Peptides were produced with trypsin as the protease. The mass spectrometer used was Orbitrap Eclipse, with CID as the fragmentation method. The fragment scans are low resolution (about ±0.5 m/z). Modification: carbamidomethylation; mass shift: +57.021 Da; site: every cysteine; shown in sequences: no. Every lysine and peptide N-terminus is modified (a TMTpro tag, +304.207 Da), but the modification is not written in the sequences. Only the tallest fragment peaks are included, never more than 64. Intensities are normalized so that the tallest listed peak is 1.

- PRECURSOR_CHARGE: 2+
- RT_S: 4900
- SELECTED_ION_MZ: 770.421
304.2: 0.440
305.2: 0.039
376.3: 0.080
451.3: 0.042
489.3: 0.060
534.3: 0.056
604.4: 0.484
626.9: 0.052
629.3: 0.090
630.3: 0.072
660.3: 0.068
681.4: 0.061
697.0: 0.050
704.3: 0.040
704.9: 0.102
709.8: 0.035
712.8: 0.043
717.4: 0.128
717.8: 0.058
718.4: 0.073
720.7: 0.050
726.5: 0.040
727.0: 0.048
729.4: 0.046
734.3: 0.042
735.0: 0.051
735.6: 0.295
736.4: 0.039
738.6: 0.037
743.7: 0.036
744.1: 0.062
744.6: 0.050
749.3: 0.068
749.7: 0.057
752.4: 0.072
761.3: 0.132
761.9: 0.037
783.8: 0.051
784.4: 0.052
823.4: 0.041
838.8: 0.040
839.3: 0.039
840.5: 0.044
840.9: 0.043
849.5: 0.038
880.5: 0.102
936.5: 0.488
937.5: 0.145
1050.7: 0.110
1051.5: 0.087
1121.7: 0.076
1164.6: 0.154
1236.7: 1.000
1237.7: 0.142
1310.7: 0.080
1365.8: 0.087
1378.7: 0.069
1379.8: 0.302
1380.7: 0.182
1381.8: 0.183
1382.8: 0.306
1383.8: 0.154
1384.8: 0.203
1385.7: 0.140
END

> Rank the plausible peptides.
ALDLYGLADER, 99%

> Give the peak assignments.
304.2 → y2
376.3 → b1
489.3 → b2
604.4 → b3
660.3 → y6
717.4 → b4
761.3 → p-H2O++
823.4 → y7
880.5 → b5
936.5 → y8
1050.7 → b7
1051.5 → y9
1121.7 → b8
1164.6 → y10
1236.7 → b9
1237.7 → b9 13C
1365.8 → b10

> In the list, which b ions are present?
b1, b2, b3, b4, b5, b7, b8, b9 and b10.